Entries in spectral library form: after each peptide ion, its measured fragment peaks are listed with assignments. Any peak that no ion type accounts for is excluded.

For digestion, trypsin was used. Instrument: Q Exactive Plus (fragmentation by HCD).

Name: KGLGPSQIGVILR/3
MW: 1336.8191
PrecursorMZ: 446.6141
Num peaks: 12
101.071 19 imm(Q)
175.119 50 y1
271.176 13 y2-NH3
288.202 17 y2
356.230 14 b4
401.286 33 y3
500.357 18 y4
522.306 11 b6-H2O
557.379 100 y5
651.344 10 b7-NH3
668.373 40 b7
670.464 28 y6
Confidence: 0.99